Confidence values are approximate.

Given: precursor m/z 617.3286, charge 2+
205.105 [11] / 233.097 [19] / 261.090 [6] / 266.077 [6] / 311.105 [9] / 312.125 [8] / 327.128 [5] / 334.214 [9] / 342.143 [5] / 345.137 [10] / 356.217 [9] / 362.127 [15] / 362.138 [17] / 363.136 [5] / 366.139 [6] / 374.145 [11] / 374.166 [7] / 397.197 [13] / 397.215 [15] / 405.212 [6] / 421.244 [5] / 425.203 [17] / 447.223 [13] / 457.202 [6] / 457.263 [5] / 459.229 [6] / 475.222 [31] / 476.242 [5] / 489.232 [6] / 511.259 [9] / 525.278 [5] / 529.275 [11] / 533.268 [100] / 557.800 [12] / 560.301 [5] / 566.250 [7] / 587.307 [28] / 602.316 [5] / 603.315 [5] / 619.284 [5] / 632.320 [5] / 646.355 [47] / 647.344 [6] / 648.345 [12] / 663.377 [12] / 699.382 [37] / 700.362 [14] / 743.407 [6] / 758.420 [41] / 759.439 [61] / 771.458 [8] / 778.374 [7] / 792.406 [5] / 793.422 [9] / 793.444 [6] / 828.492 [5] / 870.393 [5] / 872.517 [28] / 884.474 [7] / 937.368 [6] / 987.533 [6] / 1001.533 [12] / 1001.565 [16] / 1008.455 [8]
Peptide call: TMELILGATER
Reliability: very high
Competing matches: nothing close
Molecular formula: C52H92N14O18S | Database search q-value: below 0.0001 | Protein: DUF2336 domain-containing protein (CCNA_02408, A0A0H3CC06) | Residues: 217-227 | Neutral mass: 1232.643 Da | Residues whose order the peaks leave open: T1-M2, T9-R11
Peak identities:
233.097 → b(2)
261.090 → int. ME
356.217 → int. ELI
362.138 → b(3)
405.212 → y(3)
457.202 → b(4)-H2O
475.222 → b(4)
476.242 → y(4)
533.268 → y(5)
557.800 → y(10)-H2O++
646.355 → y(6)
758.420 → b(7)
759.439 → y(7)
872.517 → y(8)
1001.565 → y(9)

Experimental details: The sample was obtained from Caulobacter vibrioides NA1000. Digestion was done with trypsin. What were the spectra measured on? timsTOF Pro.